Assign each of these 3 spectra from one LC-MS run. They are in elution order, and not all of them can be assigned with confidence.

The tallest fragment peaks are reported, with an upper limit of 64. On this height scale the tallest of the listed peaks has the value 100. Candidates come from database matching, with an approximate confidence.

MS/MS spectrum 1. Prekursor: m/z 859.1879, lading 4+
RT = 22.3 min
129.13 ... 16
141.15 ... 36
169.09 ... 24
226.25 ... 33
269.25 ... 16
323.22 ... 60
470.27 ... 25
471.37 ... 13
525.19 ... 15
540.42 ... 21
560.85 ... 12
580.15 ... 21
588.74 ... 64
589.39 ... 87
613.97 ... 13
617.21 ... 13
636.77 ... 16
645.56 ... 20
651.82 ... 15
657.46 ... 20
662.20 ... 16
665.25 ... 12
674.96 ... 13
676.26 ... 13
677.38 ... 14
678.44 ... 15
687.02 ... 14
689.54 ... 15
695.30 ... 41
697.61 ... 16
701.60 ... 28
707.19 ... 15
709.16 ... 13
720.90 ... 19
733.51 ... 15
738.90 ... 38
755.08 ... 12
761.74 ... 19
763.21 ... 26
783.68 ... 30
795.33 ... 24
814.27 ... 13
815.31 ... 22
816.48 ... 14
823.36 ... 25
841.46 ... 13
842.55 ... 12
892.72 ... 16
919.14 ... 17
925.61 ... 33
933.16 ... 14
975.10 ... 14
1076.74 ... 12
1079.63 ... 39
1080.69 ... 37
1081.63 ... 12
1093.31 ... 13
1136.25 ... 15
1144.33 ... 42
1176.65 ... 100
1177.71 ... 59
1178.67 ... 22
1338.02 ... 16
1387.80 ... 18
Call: APPKPGNPPPGHPGGQSSSGTSQHPPSLSPKPPTR (prob. 90%)
Backbone bonds with an ion: 11 of 34
Order not fixed by the main ion series: A1-P2, P3-N7, P9-H12, P13-G14, G15-S22, P26-S29, P30-K31, P32-R35
Peaks accounted for:
129.13 ... 16 unassigned
141.15 ... 36 a2
169.09 ... 24 b2
226.25 ... 33 unassigned
269.25 ... 16 unassigned
323.22 ... 60 unassigned
470.27 ... 25 y4
471.37 ... 13 unassigned
525.19 ... 15 unassigned
540.42 ... 21 y10(2+)
560.85 ... 12 unassigned
580.15 ... 21 unassigned
588.74 ... 64 y11(2+)
589.39 ... 87 unassigned
613.97 ... 13 unassigned
617.21 ... 13 unassigned
636.77 ... 16 unassigned
645.56 ... 20 unassigned
651.82 ... 15 b14(2+)
657.46 ... 20 y12(2+)
662.20 ... 16 b7
665.25 ... 12 b22(3+)
674.96 ... 13 unassigned
676.26 ... 13 unassigned
677.38 ... 14 y6-H2O
678.44 ... 15 unassigned
687.02 ... 14 unassigned
689.54 ... 15 unassigned
695.30 ... 41 y6
697.61 ... 16 unassigned
701.60 ... 28 unassigned
707.19 ... 15 unassigned
709.16 ... 13 unassigned
720.90 ... 19 unassigned
733.51 ... 15 unassigned
738.90 ... 38 unassigned
755.08 ... 12 unassigned
761.74 ... 19 unassigned
763.21 ... 26 y23(3+)
783.68 ... 30 unassigned
795.33 ... 24 unassigned
814.27 ... 13 unassigned
815.31 ... 22 unassigned
816.48 ... 14 unassigned
823.36 ... 25 unassigned
841.46 ... 13 unassigned
842.55 ... 12 unassigned
892.72 ... 16 y27(3+)
919.14 ... 17 unassigned
925.61 ... 33 unassigned
933.16 ... 14 unassigned
975.10 ... 14 unassigned
1076.74 ... 12 unassigned
1079.63 ... 39 y10
1080.69 ... 37 unassigned
1081.63 ... 12 unassigned
1093.31 ... 13 unassigned
1136.25 ... 15 unassigned
1144.33 ... 42 y23(2+)
1176.65 ... 100 y11
1177.71 ... 59 y11 iso1
1178.67 ... 22 unassigned
1338.02 ... 16 y27(2+)
1387.80 ... 18 unassigned

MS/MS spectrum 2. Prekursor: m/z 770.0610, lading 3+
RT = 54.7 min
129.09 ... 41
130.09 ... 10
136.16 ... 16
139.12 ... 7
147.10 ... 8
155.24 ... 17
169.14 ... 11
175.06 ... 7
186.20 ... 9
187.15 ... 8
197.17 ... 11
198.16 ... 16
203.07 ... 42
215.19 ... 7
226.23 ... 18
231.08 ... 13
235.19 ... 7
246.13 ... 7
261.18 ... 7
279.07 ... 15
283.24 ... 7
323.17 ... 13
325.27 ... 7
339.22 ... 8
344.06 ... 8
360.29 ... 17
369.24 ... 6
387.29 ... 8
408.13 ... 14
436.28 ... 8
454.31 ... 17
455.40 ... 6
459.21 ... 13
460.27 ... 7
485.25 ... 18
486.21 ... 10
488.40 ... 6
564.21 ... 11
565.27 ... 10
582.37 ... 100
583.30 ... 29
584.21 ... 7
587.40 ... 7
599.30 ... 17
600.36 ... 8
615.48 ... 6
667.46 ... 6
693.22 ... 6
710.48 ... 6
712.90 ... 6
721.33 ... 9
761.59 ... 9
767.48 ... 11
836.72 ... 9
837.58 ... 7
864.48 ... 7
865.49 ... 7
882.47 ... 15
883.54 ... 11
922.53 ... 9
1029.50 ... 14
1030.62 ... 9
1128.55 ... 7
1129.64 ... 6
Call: MM[+15.9949]EN[+0.9840]GIKPVYVFDGKPPQLK (prob. 70%) or M[+15.9949]MEN[+0.9840]GIKPVYVFDGKPPQLK (prob. 20%)
These differ only in where the modification sits.
Peaks accounted for (best match):
129.09 ... 41 y1-H2O
130.09 ... 10 unassigned
136.16 ... 16 imm(Y)
139.12 ... 7 unassigned
147.10 ... 8 y1
155.24 ... 17 unassigned
169.14 ... 11 unassigned
175.06 ... 7 unassigned
186.20 ... 9 unassigned
187.15 ... 8 unassigned
197.17 ... 11 unassigned
198.16 ... 16 unassigned
203.07 ... 42 unassigned
215.19 ... 7 unassigned
226.23 ... 18 unassigned
231.08 ... 13 unassigned
235.19 ... 7 unassigned
246.13 ... 7 unassigned
261.18 ... 7 unassigned
279.07 ... 15 b2
283.24 ... 7 unassigned
323.17 ... 13 unassigned
325.27 ... 7 unassigned
339.22 ... 8 unassigned
344.06 ... 8 unassigned
360.29 ... 17 unassigned
369.24 ... 6 unassigned
387.29 ... 8 unassigned
408.13 ... 14 b3
436.28 ... 8 unassigned
454.31 ... 17 unassigned
455.40 ... 6 unassigned
459.21 ... 13 unassigned
460.27 ... 7 unassigned
485.25 ... 18 y4
486.21 ... 10 unassigned
488.40 ... 6 unassigned
564.21 ... 11 unassigned
565.27 ... 10 unassigned
582.37 ... 100 y5
583.30 ... 29 y5 iso1
584.21 ... 7 unassigned
587.40 ... 7 unassigned
599.30 ... 17 unassigned
600.36 ... 8 unassigned
615.48 ... 6 unassigned
667.46 ... 6 unassigned
693.22 ... 6 b6
710.48 ... 6 y6
712.90 ... 6 unassigned
721.33 ... 9 unassigned
761.59 ... 9 unassigned
767.48 ... 11 y7
836.72 ... 9 unassigned
837.58 ... 7 unassigned
864.48 ... 7 unassigned
865.49 ... 7 unassigned
882.47 ... 15 y8
883.54 ... 11 unassigned
922.53 ... 9 unassigned
1029.50 ... 14 y9
1030.62 ... 9 y9 iso1
1128.55 ... 7 y10
1129.64 ... 6 y10 iso1

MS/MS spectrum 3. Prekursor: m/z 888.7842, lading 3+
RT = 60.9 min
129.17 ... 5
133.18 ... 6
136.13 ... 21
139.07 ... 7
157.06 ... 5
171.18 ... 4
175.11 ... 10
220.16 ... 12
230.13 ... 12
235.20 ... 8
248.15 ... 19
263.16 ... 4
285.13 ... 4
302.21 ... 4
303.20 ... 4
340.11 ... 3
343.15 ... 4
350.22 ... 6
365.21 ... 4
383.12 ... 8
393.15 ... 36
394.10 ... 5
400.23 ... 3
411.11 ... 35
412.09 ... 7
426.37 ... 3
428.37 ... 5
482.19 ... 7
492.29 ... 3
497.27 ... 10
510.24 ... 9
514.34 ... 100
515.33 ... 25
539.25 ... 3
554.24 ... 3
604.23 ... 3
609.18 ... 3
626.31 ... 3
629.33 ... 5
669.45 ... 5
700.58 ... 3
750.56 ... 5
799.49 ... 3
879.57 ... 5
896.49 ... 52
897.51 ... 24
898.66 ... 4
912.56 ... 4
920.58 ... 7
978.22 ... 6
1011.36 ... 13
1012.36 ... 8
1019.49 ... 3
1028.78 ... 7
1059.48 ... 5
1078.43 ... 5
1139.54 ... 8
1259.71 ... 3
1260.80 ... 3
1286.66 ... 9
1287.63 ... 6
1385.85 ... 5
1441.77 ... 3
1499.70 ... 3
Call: C[+57.0215]SYVVTN[+0.9840]GLGINVFKDPVADPNKR (prob. 98%)
Backbone bonds with an ion: 17 of 23
Order not fixed by the main ion series: C1-S2, G8-I11, V18-A19, P21-N22
Peaks accounted for:
129.17 ... 5 unassigned
133.18 ... 6 unassigned
136.13 ... 21 imm(Y)
139.07 ... 7 unassigned
157.06 ... 5 y1-H2O
171.18 ... 4 unassigned
175.11 ... 10 y1
220.16 ... 12 a2
230.13 ... 12 b2-H2O
235.20 ... 8 unassigned
248.15 ... 19 b2
263.16 ... 4 unassigned
285.13 ... 4 y2-H2O
302.21 ... 4 unassigned
303.20 ... 4 y2
340.11 ... 3 unassigned
343.15 ... 4 unassigned
350.22 ... 6 unassigned
365.21 ... 4 unassigned
383.12 ... 8 a3
393.15 ... 36 b3-H2O
394.10 ... 5 b3-H2O iso1
400.23 ... 3 unassigned
411.11 ... 35 b3
412.09 ... 7 b3 iso1
426.37 ... 3 unassigned
428.37 ... 5 unassigned
482.19 ... 7 a4
492.29 ... 3 unassigned
497.27 ... 10 y4-NH3
510.24 ... 9 b4
514.34 ... 100 y4
515.33 ... 25 y4 iso1
539.25 ... 3 unassigned
554.24 ... 3 unassigned
604.23 ... 3 unassigned
609.18 ... 3 b5
626.31 ... 3 unassigned
629.33 ... 5 y5
669.45 ... 5 unassigned
700.58 ... 3 unassigned
750.56 ... 5 y13(2+)
799.49 ... 3 y7
879.57 ... 5 unassigned
896.49 ... 52 y8
897.51 ... 24 y8 iso1
898.66 ... 4 unassigned
912.56 ... 4 unassigned
920.58 ... 7 y17(2+)
978.22 ... 6 y18(2+)
1011.36 ... 13 y9
1012.36 ... 8 y9 iso1
1019.49 ... 3 y19-H2O(2+)
1028.78 ... 7 y19(2+)
1059.48 ... 5 unassigned
1078.43 ... 5 unassigned
1139.54 ... 8 y10
1259.71 ... 3 unassigned
1260.80 ... 3 unassigned
1286.66 ... 9 y11
1287.63 ... 6 y11 iso1
1385.85 ... 5 y12
1441.77 ... 3 unassigned
1499.70 ... 3 y13

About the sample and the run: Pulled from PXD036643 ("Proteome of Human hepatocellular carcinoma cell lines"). The biological material was derived from Homo sapiens. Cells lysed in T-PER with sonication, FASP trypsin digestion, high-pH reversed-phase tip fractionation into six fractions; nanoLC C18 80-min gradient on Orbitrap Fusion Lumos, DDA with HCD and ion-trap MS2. Conditions of this sample: run type: fraction series; strain: HCCLM3; material: cultured cells; health: hepatocellular carcinoma; medium: DMEM with 10% fetal bovine serum; extract: whole-cell lysate tryptic peptides, high-pH reversed-phase fractionated; fraction: 6. The sample was digested using trypsin. Which fragmentation method? HCD. Expect fragment mass errors of up to 0.5 m/z.